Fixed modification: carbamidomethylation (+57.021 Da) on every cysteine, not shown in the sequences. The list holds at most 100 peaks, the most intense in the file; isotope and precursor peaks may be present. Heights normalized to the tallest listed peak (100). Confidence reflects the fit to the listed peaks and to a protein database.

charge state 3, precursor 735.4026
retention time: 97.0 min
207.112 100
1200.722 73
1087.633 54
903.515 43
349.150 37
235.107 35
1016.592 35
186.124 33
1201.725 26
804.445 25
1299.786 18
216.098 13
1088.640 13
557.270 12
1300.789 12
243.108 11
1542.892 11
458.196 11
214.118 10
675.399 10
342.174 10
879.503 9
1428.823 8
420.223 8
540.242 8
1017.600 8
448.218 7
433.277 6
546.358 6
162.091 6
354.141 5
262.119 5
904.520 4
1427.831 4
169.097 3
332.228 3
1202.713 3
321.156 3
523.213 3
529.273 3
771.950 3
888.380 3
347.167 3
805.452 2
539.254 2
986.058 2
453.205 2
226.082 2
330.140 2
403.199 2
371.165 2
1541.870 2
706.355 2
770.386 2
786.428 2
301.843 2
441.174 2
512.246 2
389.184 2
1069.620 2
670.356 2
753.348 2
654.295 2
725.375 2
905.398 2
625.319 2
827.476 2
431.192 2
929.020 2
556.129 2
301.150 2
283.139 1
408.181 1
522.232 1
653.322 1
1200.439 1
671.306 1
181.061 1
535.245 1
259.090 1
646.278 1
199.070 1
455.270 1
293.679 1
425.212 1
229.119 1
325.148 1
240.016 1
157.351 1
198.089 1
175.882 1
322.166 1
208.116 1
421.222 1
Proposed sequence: SFNVSQNQVLAIVEELTGKK (prob. 99%)
Modified residues: none
Backbone bonds with an ion: 16 of 19
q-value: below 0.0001
Protein: NmrA-like domain-containing protein (SMACR_07474, A0A8S8ZJ84)
Specificity: one end was not made by the enzyme
Peak labels:
186.124 → int. GK
207.112 → a2
208.116 → a2 iso1
214.118 → int. NV
216.098 → int. SQ
229.119 → int. VE
235.107 → b2
243.108 → int. QN
259.090 → int. EE
262.119 → int. FN
283.139 → int. NVS-H2O
301.150 → int. NVS
321.156 → a3
330.140 → int. SQN
332.228 → y3
342.174 → int. NQV
349.150 → b3
371.165 → int. QNQ
420.223 → a4
421.222 → a4 iso1
431.192 → b4-NH3
433.277 → y4
448.218 → b4
458.196 → int. SQNQ
535.245 → b5
546.358 → y5
646.278 → b6-NH3
675.399 → y6
786.428 → y7-H2O
804.445 → y7
805.452 → y7 iso1
888.380 → b8-NH3
903.515 → y8
904.520 → y8 iso1
905.398 → b8
1016.592 → y9
1017.600 → y9 iso1
1069.620 → y10-H2O
1087.633 → y10
1088.640 → y10 iso1
1200.722 → y11
1201.725 → y11 iso1
1299.786 → y12
1300.789 → y12 iso1
1427.831 → y13
1541.870 → y14

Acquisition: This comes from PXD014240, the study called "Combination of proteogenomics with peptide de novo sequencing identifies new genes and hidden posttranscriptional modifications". Organism of origin: Sordaria macrospora. The sample: strain: R19027 (wild type); genotype: wild type; genome: PRJNA391581; material: mycelium; time: 7 days; medium: BMM liquid medium; method: trypsin digestion, pH 8. Protein cleavage by trypsin.